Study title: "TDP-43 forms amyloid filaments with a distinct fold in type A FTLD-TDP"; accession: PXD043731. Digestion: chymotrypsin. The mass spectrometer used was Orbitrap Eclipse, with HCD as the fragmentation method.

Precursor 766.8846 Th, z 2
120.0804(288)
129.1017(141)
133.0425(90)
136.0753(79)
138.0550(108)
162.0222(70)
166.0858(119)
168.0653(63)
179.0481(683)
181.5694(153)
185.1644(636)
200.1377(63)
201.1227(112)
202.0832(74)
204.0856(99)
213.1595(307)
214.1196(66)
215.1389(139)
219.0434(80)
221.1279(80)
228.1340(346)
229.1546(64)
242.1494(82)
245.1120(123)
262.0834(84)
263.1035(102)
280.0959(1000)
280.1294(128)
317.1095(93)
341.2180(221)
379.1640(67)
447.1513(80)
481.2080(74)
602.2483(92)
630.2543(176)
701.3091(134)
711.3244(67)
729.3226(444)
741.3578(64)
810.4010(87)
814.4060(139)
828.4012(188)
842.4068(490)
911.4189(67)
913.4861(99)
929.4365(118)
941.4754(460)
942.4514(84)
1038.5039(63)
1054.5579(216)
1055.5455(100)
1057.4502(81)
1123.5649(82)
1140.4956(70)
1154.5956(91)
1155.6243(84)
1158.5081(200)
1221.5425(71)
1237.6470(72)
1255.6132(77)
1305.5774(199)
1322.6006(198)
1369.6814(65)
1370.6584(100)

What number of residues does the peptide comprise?
It has 14 residues.

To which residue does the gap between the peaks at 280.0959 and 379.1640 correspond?
Peak-to-peak difference 99.0681; matches valine (V), residue mass 99.0684.

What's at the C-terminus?
C, that is, cysteine.

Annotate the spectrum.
{"280.10": "y(2)", "179.05": "y(1)", "228.13": "b(2)", "341.22": "b(3)", "828.40": "b(8)", "1154.60": "b(11)", "133.04": "C(cam) immonium", "810.40": "b(8)-H2O", "262.08": "y(2)-H2O", "379.16": "y(3)", "200.14": "a(2)", "1038.50": "b(10)-NH3"}

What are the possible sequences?
#1 VQLLGSDDINVVTC(+57.02) | 0.99

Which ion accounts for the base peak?
At m/z 280.0959 the ion is y(2), which denotes the last 2 residues (TC), charge 1+.

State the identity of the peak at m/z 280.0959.
m/z 280.0959, ion y(2), the last 2 residues (TC), charge 1+.

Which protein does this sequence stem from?
Catenin beta-1 (CTNNB1, P35222), residues 406 to 419.